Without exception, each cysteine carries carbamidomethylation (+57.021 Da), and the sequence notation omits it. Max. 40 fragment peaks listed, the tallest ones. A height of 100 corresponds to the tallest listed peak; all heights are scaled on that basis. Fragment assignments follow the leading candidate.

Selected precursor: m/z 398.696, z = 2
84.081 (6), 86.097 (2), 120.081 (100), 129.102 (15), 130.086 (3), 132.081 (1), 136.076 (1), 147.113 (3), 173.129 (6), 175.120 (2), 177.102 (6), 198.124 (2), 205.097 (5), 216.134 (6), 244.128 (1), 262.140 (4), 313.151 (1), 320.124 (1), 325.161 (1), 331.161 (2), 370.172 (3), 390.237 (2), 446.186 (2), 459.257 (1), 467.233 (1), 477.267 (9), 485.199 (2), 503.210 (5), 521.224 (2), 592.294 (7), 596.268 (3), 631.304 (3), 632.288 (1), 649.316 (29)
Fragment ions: 120.081: imm. F, 649.316: y6, 129.102: y1-H2O, 477.267: y4, 592.294: y5, 177.102: a2, 84.081: imm. K-NH3, 216.134: int(SK), 205.097: b2, 262.140: y2, 147.113: y1, 631.304: y6-H2O, 130.086: y1-NH3, 331.161: int(DSK), 446.186: int(DSKD), 390.237: y3, 198.124: int(SK-H2O), 313.151: int(DSK-H2O), 632.288: y6-NH3, 459.257: y4-H2O, 320.124: b3, 325.161: y6++, 244.128: y2-H2O
Sequence: FGDSKDK - high
PTMs: none | Chemical formula: C34H53N9O13 | Theoretical neutral mass: 795.3763 Da | Matched intensity: 88% | Backbone bonds with an ion: 6 of 6 | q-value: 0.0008 | Precursor neutral mass: 795.377 Da

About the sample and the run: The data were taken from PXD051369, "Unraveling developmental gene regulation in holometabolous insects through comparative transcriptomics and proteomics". The sample material stems from Bombyx mori. Sample details: material: whole animal; time: egg, freshly laid (white); stage: egg. The enzyme used for digestion was trypsin. Precursors were fragmented using HCD; instrument: Orbitrap Exploris 480.